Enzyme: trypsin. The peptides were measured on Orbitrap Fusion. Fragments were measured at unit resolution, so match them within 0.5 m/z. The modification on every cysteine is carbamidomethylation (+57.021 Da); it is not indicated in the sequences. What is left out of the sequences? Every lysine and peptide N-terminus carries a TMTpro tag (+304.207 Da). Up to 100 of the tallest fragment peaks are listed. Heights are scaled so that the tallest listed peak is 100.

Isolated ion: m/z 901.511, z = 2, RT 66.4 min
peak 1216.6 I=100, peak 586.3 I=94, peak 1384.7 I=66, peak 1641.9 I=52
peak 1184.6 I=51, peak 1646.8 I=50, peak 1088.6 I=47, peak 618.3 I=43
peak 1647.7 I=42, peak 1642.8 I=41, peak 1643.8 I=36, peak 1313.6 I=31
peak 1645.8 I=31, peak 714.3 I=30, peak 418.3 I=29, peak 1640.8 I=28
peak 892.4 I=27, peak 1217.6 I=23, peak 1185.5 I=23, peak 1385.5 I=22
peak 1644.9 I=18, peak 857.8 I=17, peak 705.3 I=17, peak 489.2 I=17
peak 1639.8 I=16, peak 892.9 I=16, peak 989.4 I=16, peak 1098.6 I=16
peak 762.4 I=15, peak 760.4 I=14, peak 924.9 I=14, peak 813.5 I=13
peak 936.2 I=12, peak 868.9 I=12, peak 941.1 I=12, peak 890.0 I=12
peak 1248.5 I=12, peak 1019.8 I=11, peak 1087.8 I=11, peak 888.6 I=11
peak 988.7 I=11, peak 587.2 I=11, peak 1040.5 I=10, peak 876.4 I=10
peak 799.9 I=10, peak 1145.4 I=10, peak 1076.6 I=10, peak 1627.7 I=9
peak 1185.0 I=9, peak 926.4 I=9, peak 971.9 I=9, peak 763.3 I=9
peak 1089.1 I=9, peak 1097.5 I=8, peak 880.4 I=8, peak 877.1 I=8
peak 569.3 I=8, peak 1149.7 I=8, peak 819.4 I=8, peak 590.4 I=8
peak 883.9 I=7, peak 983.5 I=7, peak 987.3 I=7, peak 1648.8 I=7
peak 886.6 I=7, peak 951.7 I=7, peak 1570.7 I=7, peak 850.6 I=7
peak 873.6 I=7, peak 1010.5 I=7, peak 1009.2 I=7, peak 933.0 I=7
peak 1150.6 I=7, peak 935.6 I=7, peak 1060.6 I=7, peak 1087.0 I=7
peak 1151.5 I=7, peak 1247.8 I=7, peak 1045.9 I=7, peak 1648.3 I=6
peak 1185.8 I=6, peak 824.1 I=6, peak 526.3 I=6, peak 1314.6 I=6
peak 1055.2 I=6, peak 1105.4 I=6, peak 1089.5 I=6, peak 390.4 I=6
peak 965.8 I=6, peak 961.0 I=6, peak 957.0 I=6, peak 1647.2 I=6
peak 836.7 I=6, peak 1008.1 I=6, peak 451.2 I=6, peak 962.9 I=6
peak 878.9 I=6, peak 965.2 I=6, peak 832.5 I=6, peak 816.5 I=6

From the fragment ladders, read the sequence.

The precursor, m/z 901.511 with charge state 2+, has neutral mass 1801.007 Da.

Starting from water plus a proton (19.018), the y series reads from the C-terminus:
y? 586.3: +567.3 = a gap that this step does not resolve
y? 714.3: +128.0 = Q
y? 813.5: +99.2 = V
y? 926.4: +112.9 = L/I
y? 983.5: +57.1 = G
y? 1040.5: +57.0 = G
y? 1097.5: +57.0 = G
y? 1184.6: +87.1 = S
y? 1313.6: +129.0 = E
y? 1384.7: +71.1 = A
What is left from the last y ion to MH+: 417.3 = L/I with the terminal +304.21

With a proton (1.007) as the starting point, the b ladder from the N-terminus reads:
b1 418.3: +417.3 = L/I with the terminal +304.21
b3 618.3: +200.0 = a gap, perhaps A + E, or L/I + S, or T + V
b4 705.3: +87.0 = S
b5 762.4: +57.1 = G
b6 819.4: +57.0 = G
b7 876.4: +57.0 = G
b8 989.4: +113.0 = L/I
b9 1088.6: +99.2 = V
b10 1216.6: +128.0 = Q
b? 1627.7: +411.1 = a gap that this step does not resolve
Whole peptide (MH+, less water) minus the last b ion: 156.3 = R

Sequence with mass gaps: LAESGGGLVQ{411.1}R. Each L may be isoleucine.

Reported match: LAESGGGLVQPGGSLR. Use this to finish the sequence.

The gap of 411.1 is PGGSL, calculated 411.212.
Whole peptide: calculated 1801.002 Da, measured 1801.007.

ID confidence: 0.99
Peak assignments: y6 (586.3) | y7 (714.3) | y8 (813.5) | y9 (926.4) | y10 (983.5) | y11 (1040.5) | y12 (1097.5) | y13 (1184.6) | y14 (1313.6) | y15 (1384.7) | b1 (418.3) | b3 (618.3) | b4 (705.3) | b5 (762.4) | b6 (819.4) | b7 (876.4) | b8 (989.4) | b9 (1088.6) | b10 (1216.6) | b15 (1627.7) | y6-NH3 (569.3) | a3 (590.4) | a9 (1060.6) | y5 or b2 (489.2) | precursor-H2O++ (892.4) | y6 M+1 (587.2) | b5 M+1 (763.3) | b10 M+1 (1217.6) | y14 M+1 (1314.6) | y15 M+1 (1385.5)